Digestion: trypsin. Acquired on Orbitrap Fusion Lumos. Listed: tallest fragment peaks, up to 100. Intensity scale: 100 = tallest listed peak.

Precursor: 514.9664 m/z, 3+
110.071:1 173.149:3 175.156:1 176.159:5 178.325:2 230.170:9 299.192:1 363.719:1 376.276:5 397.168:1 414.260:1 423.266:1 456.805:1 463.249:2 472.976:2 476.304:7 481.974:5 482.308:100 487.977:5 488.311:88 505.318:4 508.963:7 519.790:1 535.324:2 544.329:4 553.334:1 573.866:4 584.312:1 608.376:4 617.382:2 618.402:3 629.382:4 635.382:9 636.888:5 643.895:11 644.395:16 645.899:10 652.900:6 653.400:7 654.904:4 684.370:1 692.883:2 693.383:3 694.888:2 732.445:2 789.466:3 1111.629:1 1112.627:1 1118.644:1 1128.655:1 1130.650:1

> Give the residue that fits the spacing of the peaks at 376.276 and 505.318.
A gap of 129.042 fits glutamate (E), residue mass 129.043.

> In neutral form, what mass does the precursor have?
Using (m/z − 1.00728) × 3, the mass is 1541.877 Da.

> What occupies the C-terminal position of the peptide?
K, that is, lysine.

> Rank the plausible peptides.
(tmt)-S(ph)K(tmt)GNLEK(tmt) (99%)

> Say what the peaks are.
482.308 -> precursor-H3PO4+++ | 230.170 -> intact tag | 508.963 -> precursor-H2O+++ | 376.276 -> y1+ | 505.318 -> y2+ | 573.866 -> y6++ | 789.466 -> y5+ | 618.402 -> y3+ | 463.249 -> b4++ | 732.445 -> y4+ | 535.324 -> b6-H3PO4++ | 397.168 -> b1+ | 584.312 -> b6++ | 414.260 -> b4-H3PO4++ | 519.790 -> b5++

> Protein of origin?
Myosin-1 (Myh1, Q5SX40), residues 1248 to 1254.

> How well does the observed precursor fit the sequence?
Compared with the calculated m/z (514.9668), the error amounts to -0.9 ppm.

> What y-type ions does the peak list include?
y1, y2, y3, y4, y5 and y6.